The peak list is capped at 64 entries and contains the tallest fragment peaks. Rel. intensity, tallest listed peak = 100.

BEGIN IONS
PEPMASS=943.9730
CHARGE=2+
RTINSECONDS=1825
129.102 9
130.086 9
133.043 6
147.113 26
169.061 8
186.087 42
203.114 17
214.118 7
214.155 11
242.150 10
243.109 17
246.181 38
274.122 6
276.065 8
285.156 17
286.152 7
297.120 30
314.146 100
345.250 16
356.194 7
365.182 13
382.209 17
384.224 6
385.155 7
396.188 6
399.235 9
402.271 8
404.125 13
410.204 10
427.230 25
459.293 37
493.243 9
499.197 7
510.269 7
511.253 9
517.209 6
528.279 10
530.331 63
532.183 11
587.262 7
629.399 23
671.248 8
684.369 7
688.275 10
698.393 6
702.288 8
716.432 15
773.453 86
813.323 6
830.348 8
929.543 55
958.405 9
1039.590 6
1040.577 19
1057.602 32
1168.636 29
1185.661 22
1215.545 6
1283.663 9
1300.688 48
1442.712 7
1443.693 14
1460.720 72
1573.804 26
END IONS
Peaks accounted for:
129.102 → y1-H2O
130.086 → y1-NH3
133.043 → imm C(cam)
147.113 → y1
169.061 → b2-NH3
186.087 → b2
214.118 → internal K(+27.99)G
214.155 → internal QL-CO
242.150 → internal QL
243.109 → internal NQ
246.181 → y2
274.122 → internal LC(+57.02)
276.065 → internal C(+57.02)D
285.156 → internal QK(+27.99)
286.152 → a3
297.120 → b3-NH3
314.146 → b3
345.250 → y3
356.194 → internal NQL
384.224 → internal VANV
399.235 → a4
404.125 → internal C(+57.02)DQ
410.204 → b4-NH3
427.230 → b4
459.293 → y4
517.209 → internal QLC(+57.02)D
530.331 → y5
532.183 → internal C(+57.02)DQQ
587.262 → b5
629.399 → y6
702.288 → b6
716.432 → y7
773.453 → y8
813.323 → b7-NH3
830.348 → b7
929.543 → y9
958.405 → b8
1039.590 → y10-H2O
1040.577 → y10-NH3
1057.602 → y10
1168.636 → y11-NH3
1185.661 → y11
1283.663 → y12-NH3
1300.688 → y12
1442.712 → y13-H2O
1443.693 → y13-NH3
1460.720 → y13
1573.804 → y14
Sequence: ANQLC(+57.02)DQQK(+27.99)GSVANVVK
Certainty: 90%
Modifications: carbamidomethylation on C5 and formylation on K9
Bonds covered: 15 of 16
Neutral mass: 1885.931 Da
Stretches of unproven order: A1-N2

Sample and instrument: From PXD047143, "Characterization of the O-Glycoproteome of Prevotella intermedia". Sample species: Prevotella intermedia ATCC 25611 = DSM 20706. The sample: strain: ATCC 25611. Protease for the digest: trypsin. Which instrument? Orbitrap Fusion Lumos.